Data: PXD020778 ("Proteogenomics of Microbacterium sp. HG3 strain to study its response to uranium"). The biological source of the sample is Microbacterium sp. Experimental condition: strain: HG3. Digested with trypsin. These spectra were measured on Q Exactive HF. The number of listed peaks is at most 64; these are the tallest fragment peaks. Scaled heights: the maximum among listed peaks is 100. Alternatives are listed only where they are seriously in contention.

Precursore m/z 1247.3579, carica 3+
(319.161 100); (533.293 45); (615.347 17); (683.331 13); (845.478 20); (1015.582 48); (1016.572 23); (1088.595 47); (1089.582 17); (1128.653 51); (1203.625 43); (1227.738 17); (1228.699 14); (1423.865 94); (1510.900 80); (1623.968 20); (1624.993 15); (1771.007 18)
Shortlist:
1. SKAQTVSTTAIDPTVAAGAAQFLSPVVLGLQALTIN[Deamidated]GK | 85%
2. other | 15%
PTMs: deamidation on N36
Monoisotopic mass: 3739.0408 Da
Precursor error: +3.0 ppm
Intensity explained: 88%
Backbone bonds with an ion: 13 of 37
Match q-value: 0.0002
Stretches of unproven order: S1-V6, S7-I11, P13-Q21, P25-V26, G29-L30, Q31-L33, T34-I35, N36-K38
Explained peaks:
mz,ion
319.161,y3 +N[Deamidated]GK
533.293,y5 +TI
845.478,y8 +QAL
1015.582,y10 +GL
1128.653,y11 +L
1227.738,y12 +V
1423.865,y14 +PV
1510.900,y15 +S
1623.968,y16 +L
1771.007,y17 +F
615.347,b6
1088.595,b11
1203.625,b12 +D